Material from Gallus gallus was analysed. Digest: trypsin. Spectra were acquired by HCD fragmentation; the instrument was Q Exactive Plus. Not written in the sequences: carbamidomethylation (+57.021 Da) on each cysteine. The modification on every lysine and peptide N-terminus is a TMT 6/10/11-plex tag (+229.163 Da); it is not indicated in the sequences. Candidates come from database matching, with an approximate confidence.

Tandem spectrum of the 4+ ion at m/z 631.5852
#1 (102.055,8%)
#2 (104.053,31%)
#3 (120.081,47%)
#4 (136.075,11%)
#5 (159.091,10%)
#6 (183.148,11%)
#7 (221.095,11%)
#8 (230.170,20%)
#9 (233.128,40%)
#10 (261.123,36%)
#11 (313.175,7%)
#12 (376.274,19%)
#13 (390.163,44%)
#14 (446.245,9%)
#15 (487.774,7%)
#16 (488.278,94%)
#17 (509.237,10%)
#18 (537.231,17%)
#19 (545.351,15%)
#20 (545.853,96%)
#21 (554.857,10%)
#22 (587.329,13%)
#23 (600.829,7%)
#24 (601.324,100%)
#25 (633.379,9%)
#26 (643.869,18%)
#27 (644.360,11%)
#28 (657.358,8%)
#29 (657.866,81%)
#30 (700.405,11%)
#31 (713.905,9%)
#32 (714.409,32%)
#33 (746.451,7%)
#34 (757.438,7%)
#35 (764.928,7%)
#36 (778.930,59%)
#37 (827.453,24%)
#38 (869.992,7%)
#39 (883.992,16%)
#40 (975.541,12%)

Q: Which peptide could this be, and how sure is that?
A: TN(+0.98)GKDPELLEPIPYEFMA
Chance of being right: 95%

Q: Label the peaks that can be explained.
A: 221.095 (y2 +MA); 446.245 (b2 +TN(+0.98)); 975.541 (b5 +GKD); 488.278 (b5^2+); 601.324 (b7^2+ +PE); 657.866 (b8^2+ +L); 714.409 (b9^2+ +L); 778.930 (b10^2+ +E); 827.453 (b11^2+ +P); 883.992 (b12^2+ +I); 233.128 (int(PY-CO)); 261.123 (int(PY)); 390.163 (int(PYE)); 537.231 (int(PYEF)); 102.055 (imm E); 104.053 (imm M); 120.081 (imm F); 136.075 (imm Y); 230.170 (tag ion)

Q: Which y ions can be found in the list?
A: y2.